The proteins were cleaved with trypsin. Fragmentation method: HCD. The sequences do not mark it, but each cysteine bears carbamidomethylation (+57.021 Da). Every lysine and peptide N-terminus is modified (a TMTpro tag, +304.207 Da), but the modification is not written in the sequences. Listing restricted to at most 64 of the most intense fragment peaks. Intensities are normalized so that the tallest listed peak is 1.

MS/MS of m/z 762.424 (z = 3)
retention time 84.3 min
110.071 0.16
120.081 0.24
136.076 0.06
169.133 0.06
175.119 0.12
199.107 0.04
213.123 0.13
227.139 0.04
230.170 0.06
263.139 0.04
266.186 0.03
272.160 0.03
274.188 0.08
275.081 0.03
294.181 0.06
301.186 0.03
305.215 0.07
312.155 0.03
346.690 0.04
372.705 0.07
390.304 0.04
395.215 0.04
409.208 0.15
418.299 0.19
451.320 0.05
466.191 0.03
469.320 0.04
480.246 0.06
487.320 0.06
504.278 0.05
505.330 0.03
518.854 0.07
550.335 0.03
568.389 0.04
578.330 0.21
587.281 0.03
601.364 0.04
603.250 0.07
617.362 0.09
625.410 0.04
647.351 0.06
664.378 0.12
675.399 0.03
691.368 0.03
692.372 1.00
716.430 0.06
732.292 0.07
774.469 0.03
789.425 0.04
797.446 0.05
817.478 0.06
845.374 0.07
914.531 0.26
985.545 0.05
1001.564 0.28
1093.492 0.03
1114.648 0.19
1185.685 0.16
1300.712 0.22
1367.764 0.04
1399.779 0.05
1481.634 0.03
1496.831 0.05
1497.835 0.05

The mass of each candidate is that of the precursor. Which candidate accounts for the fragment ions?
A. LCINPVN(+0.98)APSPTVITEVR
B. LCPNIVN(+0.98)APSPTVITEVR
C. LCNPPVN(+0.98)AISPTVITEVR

C, i.e. LCNPPVN(+0.98)AISPTVITEVR. b and y ions matched: 11 for A, 13 for B and 19 for C.

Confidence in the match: 0.99
Peak labels: [(175.119, "y1"), (274.188, "y2"), (504.278, "y4"), (617.362, "y5"), (716.430, "y6"), (817.478, "y7"), (914.531, "y8"), (1001.564, "y9"), (1114.648, "y10"), (1185.685, "y11"), (1300.712, "y12"), (1399.779, "y13"), (1496.831, "y14"), (797.446, "y15²⁺"), (418.299, "b1"), (578.330, "b2"), (692.372, "b3"), (789.425, "b4"), (985.545, "b6"), (390.304, "a1"), (550.335, "a2"), (664.378, "a3"), (199.107, "int. PT"), (272.160, "int. AIS"), (275.081, "int. CN"), (294.181, "int. PPV"), (312.155, "int. PVN(+0.98)"), (409.208, "int. PPVN(+0.98)"), (480.246, "int. PPVN(+0.98)A"), (305.215, "intact tag"), (1497.835, "y14 isotope")]